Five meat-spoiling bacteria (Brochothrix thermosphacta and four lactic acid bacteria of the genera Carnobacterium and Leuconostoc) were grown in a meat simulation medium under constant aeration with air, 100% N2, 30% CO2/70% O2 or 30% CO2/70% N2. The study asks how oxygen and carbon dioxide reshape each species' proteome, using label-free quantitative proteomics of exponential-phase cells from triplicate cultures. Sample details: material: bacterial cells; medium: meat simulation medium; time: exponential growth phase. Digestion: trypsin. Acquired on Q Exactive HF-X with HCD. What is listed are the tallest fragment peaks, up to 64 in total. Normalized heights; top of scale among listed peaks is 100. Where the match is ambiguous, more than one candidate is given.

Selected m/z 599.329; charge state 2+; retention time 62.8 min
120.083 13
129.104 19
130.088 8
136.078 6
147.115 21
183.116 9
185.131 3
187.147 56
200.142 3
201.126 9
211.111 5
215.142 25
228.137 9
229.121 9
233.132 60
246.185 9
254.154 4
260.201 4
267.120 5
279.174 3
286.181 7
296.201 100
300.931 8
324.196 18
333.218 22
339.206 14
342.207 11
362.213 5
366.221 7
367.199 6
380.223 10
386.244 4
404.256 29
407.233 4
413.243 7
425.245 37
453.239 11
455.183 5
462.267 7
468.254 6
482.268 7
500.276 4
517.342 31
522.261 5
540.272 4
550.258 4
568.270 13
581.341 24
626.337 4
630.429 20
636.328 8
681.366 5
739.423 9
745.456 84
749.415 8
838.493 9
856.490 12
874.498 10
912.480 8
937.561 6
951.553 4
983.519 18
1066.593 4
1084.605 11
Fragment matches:
y(1)-H2O 129.104
y(1)-NH3 130.088
Y immonium 136.078
y(1) 147.115
a(2) 187.147
b(2) 215.142
y(2) 260.201
b(3) 286.181
y(5) 636.328
y(6) 749.415
y(7) 912.480
y(8) 983.519
ID: TLAYLMNMLK (99%)
Modifications: none
Molecular formula: C54H92N12O14S2
Theoretical neutral mass: 1196.6297 Da
Matched intensity: 21%
Backbone bonds with an ion: 6 of 9
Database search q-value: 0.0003
Protein match: Hypoxanthine phosphoribosyltransferase (hpt, A0A1D2L0M0)
Position in protein: 106-115
Precursor neutral mass: 1196.643 Da